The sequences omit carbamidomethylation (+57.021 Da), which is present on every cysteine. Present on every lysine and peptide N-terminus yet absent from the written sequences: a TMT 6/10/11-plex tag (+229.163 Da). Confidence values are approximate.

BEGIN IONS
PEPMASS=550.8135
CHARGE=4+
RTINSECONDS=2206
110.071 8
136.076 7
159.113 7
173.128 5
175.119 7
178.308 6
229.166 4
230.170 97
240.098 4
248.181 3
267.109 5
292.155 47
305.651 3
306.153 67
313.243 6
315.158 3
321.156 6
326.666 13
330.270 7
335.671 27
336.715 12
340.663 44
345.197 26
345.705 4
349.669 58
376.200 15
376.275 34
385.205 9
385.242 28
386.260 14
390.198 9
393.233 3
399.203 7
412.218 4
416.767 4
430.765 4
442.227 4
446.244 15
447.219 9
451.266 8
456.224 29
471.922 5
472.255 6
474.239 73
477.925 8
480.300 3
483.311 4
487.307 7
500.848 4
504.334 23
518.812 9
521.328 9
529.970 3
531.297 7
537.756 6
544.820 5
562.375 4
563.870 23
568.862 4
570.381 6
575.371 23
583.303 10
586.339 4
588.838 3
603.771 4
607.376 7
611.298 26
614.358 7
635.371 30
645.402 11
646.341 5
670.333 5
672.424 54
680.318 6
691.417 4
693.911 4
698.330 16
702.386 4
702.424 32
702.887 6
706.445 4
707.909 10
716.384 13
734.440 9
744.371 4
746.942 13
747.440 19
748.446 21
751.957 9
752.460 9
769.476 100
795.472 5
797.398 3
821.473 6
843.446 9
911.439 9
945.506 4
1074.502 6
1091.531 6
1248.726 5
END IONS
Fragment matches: y1 +K (376.275), y2 +Q (504.334), y3 +A (575.371), y4 +P (672.424), y4²⁺ (336.715), y5 +P (769.476), y5²⁺ (385.242), y6²⁺ +K (563.870), y7²⁺ +Y (645.402), y8²⁺ +N (702.424), y9²⁺ +V (751.957), y10²⁺ +S (795.472), b1 +D (345.197), b2 +E (474.239), b3 +H (611.298), b3²⁺ (306.153), b4 +S (698.330), b4²⁺ (349.669), b5 +V (797.398), b5²⁺ (399.203), b6 +N (911.439), b6²⁺ (456.224), b7 +Y (1074.502), b7²⁺ (537.756), b8²⁺ +K (716.384), b8³⁺ (477.925), y2-NH3 (487.307), y8-NH3²⁺ (693.911), b4-H2O (680.318), b4-H2O²⁺ (340.663), b5-H2O²⁺ (390.198), b6-H2O²⁺ (447.219), a2 (446.244), a3 (583.303), a4 (670.333), EH internal (267.109), YK internal (521.328), NYK internal (635.371), VNYK internal (734.440), imm H (110.071), imm Y (136.076), intact tag (230.170), y9²⁺ isotope (752.460)
Assignment: DEHSVNYKPPAQK (99%)
Modifications: only the fixed ones
Monoisotopic mass: 2199.2257 Da
Backbone bonds with an ion: 12 of 12
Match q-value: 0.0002
Source protein: Rho GDP-dissociation inhibitor 1 (Arhgdia, Q99PT1)
Position in protein: 21-33
Species: Mus musculus
Order not fixed by the main ion series: none

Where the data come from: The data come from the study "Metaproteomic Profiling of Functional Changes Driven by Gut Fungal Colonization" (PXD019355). Species: Mus musculus. Gnotobiotic mice were colonized with a bacterial consortium, a fungal consortium, both, or kept germ-free to study how gut fungi change the host proteome. Jejunal tissue was analysed with TMT 6-plex labelling, with several samples mixed in each run. Jejunal tissue lysed by bead-beating, trypsin digested, TMT 6-plex labelled, C18 nanoLC 120 min gradient, Orbitrap Fusion Lumos with MS2 and MS3 (SPS) acquisition. Conditions of this sample: material: jejunal tissue. Enzyme: trypsin. Acquired on Orbitrap Fusion Lumos with HCD.